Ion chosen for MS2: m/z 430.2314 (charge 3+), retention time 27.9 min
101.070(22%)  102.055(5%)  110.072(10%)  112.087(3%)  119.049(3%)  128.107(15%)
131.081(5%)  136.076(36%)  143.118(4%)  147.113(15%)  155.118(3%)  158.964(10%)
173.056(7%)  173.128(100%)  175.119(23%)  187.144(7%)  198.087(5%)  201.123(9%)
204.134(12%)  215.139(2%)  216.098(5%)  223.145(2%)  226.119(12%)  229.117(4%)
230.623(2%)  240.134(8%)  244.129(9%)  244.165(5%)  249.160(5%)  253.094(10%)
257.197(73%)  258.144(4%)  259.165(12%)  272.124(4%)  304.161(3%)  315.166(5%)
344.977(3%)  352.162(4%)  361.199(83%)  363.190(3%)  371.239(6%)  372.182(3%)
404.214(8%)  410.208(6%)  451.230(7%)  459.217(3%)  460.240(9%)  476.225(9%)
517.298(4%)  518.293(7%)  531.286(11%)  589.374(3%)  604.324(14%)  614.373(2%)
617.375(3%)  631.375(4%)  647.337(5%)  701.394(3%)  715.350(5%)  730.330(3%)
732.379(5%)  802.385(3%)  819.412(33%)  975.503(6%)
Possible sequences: {"NDTVEVIAGKDK": "fairly confident", "NTDVEVIAGKDK": "doubtful"}
Modifications: none
Error: +4.1 ppm
Cleavages seen: 3 of 11
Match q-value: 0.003
Residues whose order the peaks leave open: N1-V6, A8-D11
Marked peaks, assuming the first: 147.11: y1 | 244.13: y2-H2O | 518.29: y5 | 102.06: imm E | 631.38: y6
Apparently also in the isolation window: TVDGVSQKDWR, charge 3, m/z 430.89; its peaks: 175.12: y1 | 201.12: b2 | 361.20: y2 | 476.23: y3 | 604.32: y4 | 732.38: y5 | 819.41: y6 | 975.50: y8

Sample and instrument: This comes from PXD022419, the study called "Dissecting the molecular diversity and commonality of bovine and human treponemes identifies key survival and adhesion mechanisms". The sample: material: cell pellet. The protease here was trypsin. What were the spectra measured on? Q Exactive.